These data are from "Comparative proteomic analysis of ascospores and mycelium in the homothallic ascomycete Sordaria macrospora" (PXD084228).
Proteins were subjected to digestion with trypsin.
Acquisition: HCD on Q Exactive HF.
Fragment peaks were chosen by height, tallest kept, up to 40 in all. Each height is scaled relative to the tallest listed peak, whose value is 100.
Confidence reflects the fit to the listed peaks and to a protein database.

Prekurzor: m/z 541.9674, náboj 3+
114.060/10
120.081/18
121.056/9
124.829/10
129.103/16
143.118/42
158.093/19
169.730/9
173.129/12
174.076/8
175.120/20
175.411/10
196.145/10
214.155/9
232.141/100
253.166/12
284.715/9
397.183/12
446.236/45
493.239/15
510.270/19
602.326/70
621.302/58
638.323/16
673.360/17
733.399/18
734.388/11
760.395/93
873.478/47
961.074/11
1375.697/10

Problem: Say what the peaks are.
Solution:
ion	m/z
y1	175.120
y2	232.141
y4	446.236
y6	602.326
y7	673.360
y8	760.395
y9	873.478
b5	510.270
b6	638.323
y1-NH3	158.093
b5-NH3	493.239
b6-NH3	621.302
b7-H2O	733.399
b7-NH3	734.388
a2	214.155
int(GPNQ)	397.183

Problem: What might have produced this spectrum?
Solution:
  QLGPNQILSAGVVDGR (prob. 99%)

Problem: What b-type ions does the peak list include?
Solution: b5 and b6.

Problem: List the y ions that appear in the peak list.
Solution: y1, y2, y4, y6, y7, y8 and y9.